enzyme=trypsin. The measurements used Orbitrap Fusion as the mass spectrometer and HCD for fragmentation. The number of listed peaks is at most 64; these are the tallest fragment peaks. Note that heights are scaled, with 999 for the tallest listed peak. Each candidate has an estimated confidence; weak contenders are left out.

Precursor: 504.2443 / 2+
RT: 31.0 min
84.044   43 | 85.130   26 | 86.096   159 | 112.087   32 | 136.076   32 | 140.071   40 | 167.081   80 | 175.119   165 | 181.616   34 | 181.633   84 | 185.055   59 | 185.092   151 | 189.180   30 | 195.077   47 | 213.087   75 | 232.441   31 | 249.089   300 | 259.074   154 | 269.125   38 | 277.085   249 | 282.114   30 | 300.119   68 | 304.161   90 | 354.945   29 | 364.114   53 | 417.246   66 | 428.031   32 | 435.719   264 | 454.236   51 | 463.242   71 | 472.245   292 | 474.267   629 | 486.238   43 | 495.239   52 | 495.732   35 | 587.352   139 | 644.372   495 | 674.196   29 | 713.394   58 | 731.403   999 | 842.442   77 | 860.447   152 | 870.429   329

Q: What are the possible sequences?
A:
1. M[+15.9949]ESGLGLER 0.99

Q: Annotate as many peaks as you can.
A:
84.04: Imm-E-H2O
86.10: Imm-L/I
112.09: Imm-R-NH3
175.12: y1
213.09: b2-CH4SO
249.09: a2
259.07: b2-H2O
277.09: b2
300.12: b3-CH4SO
304.16: y2
364.11: b3
417.25: y3
472.25: parent-CH4SO^2
474.27: y4
495.24: parent-H2O^2
495.73: parent-NH3^2
587.35: y5
644.37: y6
713.39: y7-H2O
731.40: y7
842.44: y8-H2O
860.45: y8

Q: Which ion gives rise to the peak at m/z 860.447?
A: The peak at m/z 860.447 is the ion y8, which here means the last 8 residues (ESGLGLER), charge 1+.

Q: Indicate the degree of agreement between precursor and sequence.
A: The error is -1.3 ppm, given a calculated m/z of 504.2449.